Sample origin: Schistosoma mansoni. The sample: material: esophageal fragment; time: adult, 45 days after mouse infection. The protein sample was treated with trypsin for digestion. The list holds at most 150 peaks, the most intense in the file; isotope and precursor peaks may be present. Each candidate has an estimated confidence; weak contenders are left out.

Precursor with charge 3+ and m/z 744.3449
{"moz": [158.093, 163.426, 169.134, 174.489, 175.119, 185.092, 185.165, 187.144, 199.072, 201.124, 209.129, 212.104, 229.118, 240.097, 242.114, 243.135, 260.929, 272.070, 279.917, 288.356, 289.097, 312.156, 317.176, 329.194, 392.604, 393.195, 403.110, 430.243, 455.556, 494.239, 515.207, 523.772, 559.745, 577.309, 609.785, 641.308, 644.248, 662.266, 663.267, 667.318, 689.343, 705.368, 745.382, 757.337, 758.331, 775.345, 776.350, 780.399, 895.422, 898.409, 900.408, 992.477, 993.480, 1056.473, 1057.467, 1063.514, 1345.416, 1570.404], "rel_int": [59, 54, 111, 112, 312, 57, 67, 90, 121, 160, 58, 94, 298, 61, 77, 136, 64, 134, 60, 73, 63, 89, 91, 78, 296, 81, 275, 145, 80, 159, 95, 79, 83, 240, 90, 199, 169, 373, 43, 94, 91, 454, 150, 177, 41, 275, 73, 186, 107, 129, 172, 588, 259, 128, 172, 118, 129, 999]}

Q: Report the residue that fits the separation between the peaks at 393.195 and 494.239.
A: Gap: 101.044 | Match: threonine (T) | Residue mass: 101.048

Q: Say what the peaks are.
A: y1 = 175.119; y3 = 393.195; y4 = 494.239; y5 = 641.308; y7 = 898.409; y9 = 1056.473; b2 = 289.097; b5 = 662.266; b6 = 775.345; y1-NH3 = 158.093; y3-CH4SO = 329.194; y4-CH4SO = 430.243; y5-CH4SO = 577.309; y5-H2O^2 = 312.156; y6-CH4SO = 705.368; y9-CH4SO = 992.477; y10-CH4SO = 1063.514; b2-NH3 = 272.070; b3-NH3 = 403.110; b4-H2O = 515.207; b5-H2O = 644.248; b6-H2O = 757.337; b5 iso1 = 663.267; b6 iso1 = 776.350; y9-CH4SO iso1 = 993.480

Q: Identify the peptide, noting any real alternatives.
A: QC(cam)MLEILDTAGTEQFTAM(ox)R
Reliability: 0.99
Other contenders: none found

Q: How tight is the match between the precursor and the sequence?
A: With a calculated m/z of 744.3429, the error comes to +2.7 ppm.

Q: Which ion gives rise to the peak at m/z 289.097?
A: The ion b2 accounts for m/z 289.097: the first 2 residues (QC), charge 1+.